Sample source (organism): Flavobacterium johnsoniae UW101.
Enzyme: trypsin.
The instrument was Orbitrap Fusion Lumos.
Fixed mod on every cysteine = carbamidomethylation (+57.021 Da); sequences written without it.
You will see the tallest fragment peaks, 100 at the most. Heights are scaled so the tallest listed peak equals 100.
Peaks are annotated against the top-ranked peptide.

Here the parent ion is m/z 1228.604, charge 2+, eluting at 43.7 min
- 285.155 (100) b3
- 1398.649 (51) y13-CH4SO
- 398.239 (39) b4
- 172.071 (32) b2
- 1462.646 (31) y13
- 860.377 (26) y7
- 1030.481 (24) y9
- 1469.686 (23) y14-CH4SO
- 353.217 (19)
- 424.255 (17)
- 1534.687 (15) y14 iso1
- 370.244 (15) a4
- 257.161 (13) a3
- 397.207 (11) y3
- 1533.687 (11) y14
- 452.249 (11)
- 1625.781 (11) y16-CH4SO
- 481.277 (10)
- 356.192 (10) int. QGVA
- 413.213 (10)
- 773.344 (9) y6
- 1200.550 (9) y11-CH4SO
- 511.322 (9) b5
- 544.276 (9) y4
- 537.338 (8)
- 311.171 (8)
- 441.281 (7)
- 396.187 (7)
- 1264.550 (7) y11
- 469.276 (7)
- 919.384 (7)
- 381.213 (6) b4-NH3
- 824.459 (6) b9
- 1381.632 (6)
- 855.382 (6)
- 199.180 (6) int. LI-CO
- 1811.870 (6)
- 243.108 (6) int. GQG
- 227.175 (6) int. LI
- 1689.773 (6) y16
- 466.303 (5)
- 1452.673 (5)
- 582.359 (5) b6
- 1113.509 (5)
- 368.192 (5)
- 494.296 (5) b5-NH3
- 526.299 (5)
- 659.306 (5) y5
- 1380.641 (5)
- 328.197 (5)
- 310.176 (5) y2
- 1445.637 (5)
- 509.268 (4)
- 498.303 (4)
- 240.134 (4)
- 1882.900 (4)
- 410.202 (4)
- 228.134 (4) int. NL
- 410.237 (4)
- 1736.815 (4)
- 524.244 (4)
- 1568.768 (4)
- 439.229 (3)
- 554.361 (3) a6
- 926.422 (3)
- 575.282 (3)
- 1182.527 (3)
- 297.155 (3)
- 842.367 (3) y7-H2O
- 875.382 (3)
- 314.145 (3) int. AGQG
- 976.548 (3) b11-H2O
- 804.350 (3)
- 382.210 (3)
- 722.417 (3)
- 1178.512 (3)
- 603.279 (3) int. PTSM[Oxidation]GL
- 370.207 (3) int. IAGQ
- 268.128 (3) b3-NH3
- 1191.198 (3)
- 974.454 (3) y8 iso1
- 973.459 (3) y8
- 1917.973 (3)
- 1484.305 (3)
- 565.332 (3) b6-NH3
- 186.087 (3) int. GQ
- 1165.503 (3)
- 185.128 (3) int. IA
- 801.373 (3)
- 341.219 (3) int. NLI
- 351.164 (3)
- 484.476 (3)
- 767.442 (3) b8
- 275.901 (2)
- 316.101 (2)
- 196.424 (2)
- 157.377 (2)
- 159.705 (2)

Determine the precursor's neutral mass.
The calculation (m/z − 1.00728) × 2 returns 2455.193 Da.

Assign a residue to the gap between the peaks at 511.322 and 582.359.
The peaks are 71.037 apart, matching alanine (A) with residue mass 71.037.

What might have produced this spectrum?
GNLIIAGQGVAPTSM[Oxidation]GLSNDFSYK [high]